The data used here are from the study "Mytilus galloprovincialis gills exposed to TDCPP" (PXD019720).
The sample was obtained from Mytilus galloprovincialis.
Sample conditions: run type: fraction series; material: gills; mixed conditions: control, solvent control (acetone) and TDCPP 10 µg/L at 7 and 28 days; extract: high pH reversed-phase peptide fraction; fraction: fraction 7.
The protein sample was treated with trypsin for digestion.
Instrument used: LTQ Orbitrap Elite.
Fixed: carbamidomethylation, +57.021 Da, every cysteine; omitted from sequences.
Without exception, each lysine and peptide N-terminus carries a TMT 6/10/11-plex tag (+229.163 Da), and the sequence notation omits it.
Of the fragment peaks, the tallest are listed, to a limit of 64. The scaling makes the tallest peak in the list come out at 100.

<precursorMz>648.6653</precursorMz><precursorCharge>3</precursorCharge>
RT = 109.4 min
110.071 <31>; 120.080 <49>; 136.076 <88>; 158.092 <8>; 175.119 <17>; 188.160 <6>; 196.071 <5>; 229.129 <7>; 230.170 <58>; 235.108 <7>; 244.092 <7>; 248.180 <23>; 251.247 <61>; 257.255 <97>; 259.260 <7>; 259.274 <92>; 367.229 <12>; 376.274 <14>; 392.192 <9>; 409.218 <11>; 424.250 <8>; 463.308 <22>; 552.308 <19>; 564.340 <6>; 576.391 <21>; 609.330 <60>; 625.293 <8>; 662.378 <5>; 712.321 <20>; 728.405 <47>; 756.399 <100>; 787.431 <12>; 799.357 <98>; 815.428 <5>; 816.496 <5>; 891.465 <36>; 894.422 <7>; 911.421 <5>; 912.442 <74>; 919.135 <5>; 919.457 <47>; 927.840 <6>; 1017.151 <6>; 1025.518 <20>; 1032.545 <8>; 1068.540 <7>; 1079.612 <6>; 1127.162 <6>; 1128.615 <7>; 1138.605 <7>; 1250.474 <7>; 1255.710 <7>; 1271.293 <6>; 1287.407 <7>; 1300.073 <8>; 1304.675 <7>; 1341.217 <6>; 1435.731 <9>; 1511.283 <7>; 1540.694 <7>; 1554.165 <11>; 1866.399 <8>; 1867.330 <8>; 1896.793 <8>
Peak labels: 175.119: y1 +R, 409.218: y3 +YA, 625.293: y5 +SE, 712.321: y6 +S, 799.357: y7 +S, 912.442: y8 +L, 1025.518: y9 +L, 367.229: b1 +H, 424.250: b2 +G, 552.308: b3 +Q, 609.330: b4 +G, 756.399: b5 +F, 919.457: b6 +Y, 1032.545: b7 +L, 158.092: y1-NH3, 229.129: y2-NH3, 392.192: y3-NH3, 894.422: y8-H2O, 728.405: a5, 891.465: a6, 235.108: int YA, 110.071: imm. H, 120.080: imm. F, 136.076: imm. Y, 230.170: tag ion
Assignment: HGQGFYLLSSSEYAR
P(correct): 99%
Competing matches: none found
PTMs: only the fixed ones
Molecular formula: C85[13C]4H131N22[15N]O26
Theoretical neutral mass: 1942.9740 Da
Mass error: +0.0 ppm
Share of listed intensity explained: 61%
From protein: Lethal(2) giant larvae protein (MGAL_10B072131, A0A8B6C4P6)
Organism: Mytilus galloprovincialis
Residues whose order the peaks leave open: S11-E12, Y13-A14